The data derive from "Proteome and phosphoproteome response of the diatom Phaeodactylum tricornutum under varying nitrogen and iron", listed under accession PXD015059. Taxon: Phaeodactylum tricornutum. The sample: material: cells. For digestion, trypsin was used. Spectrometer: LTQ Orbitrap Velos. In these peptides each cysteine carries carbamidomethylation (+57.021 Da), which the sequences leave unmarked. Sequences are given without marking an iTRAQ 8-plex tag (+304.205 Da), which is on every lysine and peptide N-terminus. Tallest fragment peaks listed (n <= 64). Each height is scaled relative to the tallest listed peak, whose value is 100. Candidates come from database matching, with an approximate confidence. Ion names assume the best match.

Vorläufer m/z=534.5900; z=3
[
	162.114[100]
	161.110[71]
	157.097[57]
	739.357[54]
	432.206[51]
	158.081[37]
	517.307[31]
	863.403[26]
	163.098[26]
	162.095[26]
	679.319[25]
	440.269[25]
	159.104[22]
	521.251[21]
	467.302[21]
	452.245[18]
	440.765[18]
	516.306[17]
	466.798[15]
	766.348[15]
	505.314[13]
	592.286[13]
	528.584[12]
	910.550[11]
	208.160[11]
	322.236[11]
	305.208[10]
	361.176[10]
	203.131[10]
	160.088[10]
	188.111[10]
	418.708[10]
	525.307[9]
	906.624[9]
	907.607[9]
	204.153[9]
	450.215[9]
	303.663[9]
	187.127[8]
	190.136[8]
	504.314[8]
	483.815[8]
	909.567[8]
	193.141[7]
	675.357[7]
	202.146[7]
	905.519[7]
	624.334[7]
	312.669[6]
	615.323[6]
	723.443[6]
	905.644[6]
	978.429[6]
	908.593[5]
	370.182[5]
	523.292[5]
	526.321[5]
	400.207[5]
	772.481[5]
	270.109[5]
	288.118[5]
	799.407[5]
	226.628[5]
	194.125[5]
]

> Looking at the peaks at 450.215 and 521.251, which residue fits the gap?
The spacing of 71.036 matches alanine (A), whose residue mass is 71.037.

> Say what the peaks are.
450.215 is y3, 521.251 is y4, 592.286 is y5, 679.319 is y6, 766.348 is y7, 863.403 is y8, 432.206 is y8++, 978.429 is y9, 452.245 is b1, 523.292 is b2, 624.334 is b3, 739.357 is b4, 615.323 is y6-CH4SO, 799.407 is y8-CH4SO, 400.207 is y8-CH4SO++, 675.357 is b4-CH4SO, 528.584 is precursor-H2O+++, 270.109 is internal-ATD-H2O, 288.118 is internal-ATD

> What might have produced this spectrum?
1. M(ox)ATDPSSAAQM(ox)R [0.99]

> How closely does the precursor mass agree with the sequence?
Since the calculated m/z is 534.5903, the error works out to -0.6 ppm.

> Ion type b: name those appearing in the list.
b1, b2, b3 and b4.

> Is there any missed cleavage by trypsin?
Zero.